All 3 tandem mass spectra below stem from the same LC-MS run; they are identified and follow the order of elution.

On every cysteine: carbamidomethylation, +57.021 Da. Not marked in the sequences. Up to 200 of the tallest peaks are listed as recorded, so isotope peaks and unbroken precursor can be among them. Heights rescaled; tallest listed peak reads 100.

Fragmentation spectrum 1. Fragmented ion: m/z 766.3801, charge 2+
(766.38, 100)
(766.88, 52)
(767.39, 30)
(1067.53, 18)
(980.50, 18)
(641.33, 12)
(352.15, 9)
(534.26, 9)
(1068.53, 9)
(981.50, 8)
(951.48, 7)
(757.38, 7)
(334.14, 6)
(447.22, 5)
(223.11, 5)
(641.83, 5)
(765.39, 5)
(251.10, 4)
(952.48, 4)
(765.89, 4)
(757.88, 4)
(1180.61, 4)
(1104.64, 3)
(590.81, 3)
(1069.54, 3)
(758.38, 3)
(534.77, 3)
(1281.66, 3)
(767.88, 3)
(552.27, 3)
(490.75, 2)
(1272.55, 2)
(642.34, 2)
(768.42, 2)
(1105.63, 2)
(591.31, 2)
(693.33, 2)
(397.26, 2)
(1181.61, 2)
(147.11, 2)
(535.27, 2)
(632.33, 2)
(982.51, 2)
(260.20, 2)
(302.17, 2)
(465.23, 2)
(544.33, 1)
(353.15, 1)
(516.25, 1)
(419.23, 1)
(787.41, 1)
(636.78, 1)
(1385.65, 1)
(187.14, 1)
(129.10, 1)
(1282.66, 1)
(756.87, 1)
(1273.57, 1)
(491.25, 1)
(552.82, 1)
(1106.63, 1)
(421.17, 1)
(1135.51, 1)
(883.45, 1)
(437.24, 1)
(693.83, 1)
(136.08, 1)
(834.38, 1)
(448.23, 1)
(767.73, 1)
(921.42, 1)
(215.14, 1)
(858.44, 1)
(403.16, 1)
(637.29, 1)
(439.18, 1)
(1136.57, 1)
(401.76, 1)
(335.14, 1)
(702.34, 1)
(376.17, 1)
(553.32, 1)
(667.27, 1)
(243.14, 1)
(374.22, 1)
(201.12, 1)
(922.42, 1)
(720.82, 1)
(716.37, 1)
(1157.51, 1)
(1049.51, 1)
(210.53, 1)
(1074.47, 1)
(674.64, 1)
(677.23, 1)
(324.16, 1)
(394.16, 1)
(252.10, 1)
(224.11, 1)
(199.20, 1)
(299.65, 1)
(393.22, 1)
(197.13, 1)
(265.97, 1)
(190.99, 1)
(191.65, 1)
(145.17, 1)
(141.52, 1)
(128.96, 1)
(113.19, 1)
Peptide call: SYTISPN(deam)SHFHIK
ID confidence: confident
Lower-ranked matches: none close
What each peak is: 129.10 y1-H2O, 136.08 Imm-Y, 147.11 y1, 187.14 int. TI-CO, 197.13 int. TI-H2O, 201.12 int. IS, 215.14 int. TI, 223.11 a2, 224.11 a2 iso1, 251.10 b2, 260.20 y2, 302.17 int. TIS, 324.16 a3, 334.14 b3-H2O, 335.14 b3-H2O iso1, 352.15 b3, 353.15 b3 iso1, 397.26 y3, 437.24 a4, 447.22 b4-H2O, 448.23 b4-H2O iso1, 465.23 b4, 490.75 y8^2, 491.25 y8^2 iso1, 534.26 y9^2, 534.77 y9^2 iso1, 535.27 y9^2 iso2, 544.33 y4, 552.27 b5, 590.81 y10^2, 591.31 y10^2 iso1, 632.33 y11-H2O^2, 636.78 b11^2, 637.29 b11^2 iso1, 641.33 y11^2, 641.83 y11^2 iso1, 642.34 y11^2 iso2, 693.33 b12^2, 693.83 b12^2 iso1, 757.38 p-H2O^2, 757.88 p-H2O^2 iso1, 758.38 p-H2O^2 iso2, 766.38 p^2, 766.88 p^2 iso1, 767.39 p^2 iso2, 768.42 y6, 883.45 y7, 980.50 y8, 981.50 y8 iso1, 982.51 y8 iso2, 1049.51 y9-H2O, 1067.53 y9, 1068.53 y9 iso1, 1069.54 y9 iso2, 1135.51 b10, 1180.61 y10, 1181.61 y10 iso1, 1281.66 y11, 1282.66 y11 iso1, 1385.65 b12

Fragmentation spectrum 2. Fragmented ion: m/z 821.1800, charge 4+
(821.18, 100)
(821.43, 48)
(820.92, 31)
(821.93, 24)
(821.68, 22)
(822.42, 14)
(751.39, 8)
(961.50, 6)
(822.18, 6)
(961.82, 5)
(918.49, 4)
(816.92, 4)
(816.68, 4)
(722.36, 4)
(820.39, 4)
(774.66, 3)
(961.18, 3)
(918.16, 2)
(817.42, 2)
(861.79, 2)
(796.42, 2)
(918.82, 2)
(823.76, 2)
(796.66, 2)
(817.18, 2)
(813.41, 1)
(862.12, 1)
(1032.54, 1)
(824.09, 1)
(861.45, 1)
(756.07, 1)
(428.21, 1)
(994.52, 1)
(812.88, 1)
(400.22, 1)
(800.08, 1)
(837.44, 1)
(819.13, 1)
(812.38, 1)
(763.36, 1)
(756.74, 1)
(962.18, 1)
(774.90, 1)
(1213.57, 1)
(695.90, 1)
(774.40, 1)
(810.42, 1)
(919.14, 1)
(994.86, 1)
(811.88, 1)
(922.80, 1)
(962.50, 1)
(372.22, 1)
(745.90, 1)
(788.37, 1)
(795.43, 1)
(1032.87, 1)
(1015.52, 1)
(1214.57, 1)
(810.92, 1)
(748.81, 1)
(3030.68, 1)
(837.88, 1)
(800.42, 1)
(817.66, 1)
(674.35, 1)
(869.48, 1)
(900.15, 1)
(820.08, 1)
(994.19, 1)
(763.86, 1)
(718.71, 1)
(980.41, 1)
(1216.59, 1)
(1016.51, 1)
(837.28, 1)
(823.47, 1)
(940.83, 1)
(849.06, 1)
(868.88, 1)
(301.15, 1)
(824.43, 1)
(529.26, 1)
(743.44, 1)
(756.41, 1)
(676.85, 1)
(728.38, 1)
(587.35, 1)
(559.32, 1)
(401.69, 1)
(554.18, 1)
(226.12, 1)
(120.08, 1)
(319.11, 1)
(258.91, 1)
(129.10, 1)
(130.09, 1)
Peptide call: VSNVEGILAHSERPLSAPASHLNEAGSLPAEK with an M+1 precursor
ID confidence: probable
Lower-ranked matches: none close
What each peak is: 129.10 y1-H2O, 130.09 y1-NH3, 301.15 b3, 400.22 b4, 428.21 int. LNEA, 529.26 b5, 676.85 y13^2, 745.90 y29^4, 756.07 b22^3, 756.41 b22^3 iso1, 774.40 y30^4, 774.66 y30^4 iso1, 795.43 b8-NH3, 796.42 y16^2, 800.08 y23^3, 800.42 y23^3 iso1, 816.68 p-NH3^4, 823.76 y24^3, 824.09 y24^3 iso1, 824.43 y24^3 iso2, 861.45 y25^3, 861.79 y25^3 iso1, 862.12 y25^3 iso2, 918.16 y27^3, 918.49 y27^3 iso1, 918.82 y27^3 iso2, 994.19 y29^3, 994.52 y29^3 iso1, 994.86 y29^3 iso2, 1015.52 y10, 1016.51 y10 iso1

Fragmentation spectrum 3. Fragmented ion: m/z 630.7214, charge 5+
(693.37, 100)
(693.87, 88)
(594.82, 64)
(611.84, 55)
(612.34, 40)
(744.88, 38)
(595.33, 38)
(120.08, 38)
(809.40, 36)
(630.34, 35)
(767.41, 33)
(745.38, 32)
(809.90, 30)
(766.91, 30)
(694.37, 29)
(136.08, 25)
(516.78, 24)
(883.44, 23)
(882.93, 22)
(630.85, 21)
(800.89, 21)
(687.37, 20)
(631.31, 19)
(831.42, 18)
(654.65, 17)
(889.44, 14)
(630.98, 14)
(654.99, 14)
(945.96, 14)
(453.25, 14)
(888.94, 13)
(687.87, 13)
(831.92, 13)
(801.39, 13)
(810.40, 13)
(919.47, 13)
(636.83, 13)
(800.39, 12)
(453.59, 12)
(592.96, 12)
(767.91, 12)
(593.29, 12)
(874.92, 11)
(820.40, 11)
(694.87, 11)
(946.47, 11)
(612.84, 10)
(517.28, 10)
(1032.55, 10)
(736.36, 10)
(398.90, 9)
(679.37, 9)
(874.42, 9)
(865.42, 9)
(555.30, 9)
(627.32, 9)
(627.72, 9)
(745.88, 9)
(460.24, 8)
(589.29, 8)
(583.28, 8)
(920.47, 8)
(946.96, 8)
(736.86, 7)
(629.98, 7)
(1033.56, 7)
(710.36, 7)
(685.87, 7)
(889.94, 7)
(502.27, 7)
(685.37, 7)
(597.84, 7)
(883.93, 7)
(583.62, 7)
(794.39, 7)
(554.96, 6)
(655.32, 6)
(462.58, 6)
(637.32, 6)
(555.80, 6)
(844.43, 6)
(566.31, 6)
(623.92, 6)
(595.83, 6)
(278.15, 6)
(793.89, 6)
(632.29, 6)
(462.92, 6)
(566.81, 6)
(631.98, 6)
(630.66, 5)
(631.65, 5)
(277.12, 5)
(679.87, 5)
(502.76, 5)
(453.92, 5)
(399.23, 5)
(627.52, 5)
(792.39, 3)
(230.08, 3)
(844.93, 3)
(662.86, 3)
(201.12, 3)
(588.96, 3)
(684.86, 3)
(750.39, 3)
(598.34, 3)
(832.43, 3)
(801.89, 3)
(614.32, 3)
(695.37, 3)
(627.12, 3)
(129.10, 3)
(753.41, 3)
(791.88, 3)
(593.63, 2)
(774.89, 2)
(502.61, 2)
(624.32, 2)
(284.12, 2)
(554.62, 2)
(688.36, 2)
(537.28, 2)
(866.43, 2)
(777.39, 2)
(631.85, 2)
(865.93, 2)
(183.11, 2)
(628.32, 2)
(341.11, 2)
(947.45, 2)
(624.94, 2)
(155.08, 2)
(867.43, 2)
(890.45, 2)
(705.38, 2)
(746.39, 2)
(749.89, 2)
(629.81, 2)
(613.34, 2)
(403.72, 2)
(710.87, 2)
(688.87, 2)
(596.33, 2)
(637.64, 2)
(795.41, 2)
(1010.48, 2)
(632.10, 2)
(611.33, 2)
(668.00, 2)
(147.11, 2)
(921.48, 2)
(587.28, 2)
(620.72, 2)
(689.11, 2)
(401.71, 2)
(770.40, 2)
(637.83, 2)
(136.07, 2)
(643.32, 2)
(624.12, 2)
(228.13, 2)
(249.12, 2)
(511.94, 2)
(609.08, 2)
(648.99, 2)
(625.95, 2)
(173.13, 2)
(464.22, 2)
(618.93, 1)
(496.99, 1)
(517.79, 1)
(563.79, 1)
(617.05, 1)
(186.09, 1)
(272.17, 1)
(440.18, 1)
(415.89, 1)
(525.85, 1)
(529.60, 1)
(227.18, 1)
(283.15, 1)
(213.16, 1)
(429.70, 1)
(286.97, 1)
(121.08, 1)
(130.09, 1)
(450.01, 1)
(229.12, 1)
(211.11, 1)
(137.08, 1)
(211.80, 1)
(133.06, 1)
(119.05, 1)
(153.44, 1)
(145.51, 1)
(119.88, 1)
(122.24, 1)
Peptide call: SYRRKDGVFLYFEDNAGVIVNNKGEMK
ID confidence: confident
Lower-ranked matches: none close
What each peak is: 120.08 Imm-F, 121.08 Imm-F iso1, 129.10 y1-H2O, 130.09 y1-NH3, 136.08 Imm-Y, 137.08 Imm-Y iso1, 147.11 y1, 186.09 int. NA, 213.16 int. VI, 228.13 int. AGV, 230.08 int. DN, 249.12 int. FE-CO, 277.12 int. FE, 278.15 y2, 403.72 b6^2, 440.18 int. YFE, 460.24 y8^2, 462.58 b11^3, 462.92 b11^3 iso1, 464.22 y4, 516.78 y9^2, 517.28 y9^2 iso1, 517.79 y9^2 iso2, 554.62 b13^3, 555.30 b9^2, 555.80 b9^2 iso1, 566.31 y10^2, 566.81 y10^2 iso1, 588.96 y16^3, 592.96 b14^3, 593.29 b14^3 iso1, 593.63 b14^3 iso2, 594.82 y11^2, 595.33 y11^2 iso1, 595.83 y11^2 iso2, 596.33 y11^2 iso3, 611.84 b10^2, 612.34 b10^2 iso1, 612.84 b10^2 iso2, 613.34 b10^2 iso3, 627.12 p-H2O^5, 627.32 p-NH3^5, 627.52 p-NH3^5 iso1, 627.72 p-NH3^5 iso2, 643.32 y17^3, 654.65 b16^3, 654.99 b16^3 iso1, 655.32 b16^3 iso2, 684.86 b11-NH3^2, 687.37 y13^2, 687.87 y13^2 iso1, 688.36 y13^2 iso2, 688.87 y13^2 iso3, 693.37 b11^2, 693.87 b11^2 iso1, 694.37 b11^2 iso2, 694.87 b11^2 iso3, 736.36 y14-NH3^2, 736.86 y14-NH3^2 iso1, 744.88 y14^2, 745.38 y14^2 iso1, 745.88 y14^2 iso2, 746.39 y14^2 iso3, 766.91 b12^2, 767.41 b12^2 iso1, 767.91 b12^2 iso2, 777.39 b20^3, 800.39 y15-H2O^2, 800.89 y15-NH3^2, 801.39 y15-NH3^2 iso1, 801.89 y15-NH3^2 iso2, 809.40 y15^2, 809.90 y15^2 iso1, 810.40 y15^2 iso2, 820.40 y7, 831.42 b13^2, 831.92 b13^2 iso1, 832.43 b13^2 iso2, 874.42 y16-NH3^2, 874.92 y16-NH3^2 iso1, 882.93 y16^2, 883.44 y16^2 iso1, 883.93 y16^2 iso2, 888.94 b14^2, 889.44 b14^2 iso1, 889.94 b14^2 iso2, 890.45 b14^2 iso3, 919.47 y8, 920.47 y8 iso1, 921.48 y8 iso2, 945.96 b15^2, 946.47 b15^2 iso1, 1032.55 y9, 1033.56 y9 iso1

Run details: The sample is from Homo sapiens. The proteins had been digested by trypsin. Spectra were acquired by HCD fragmentation.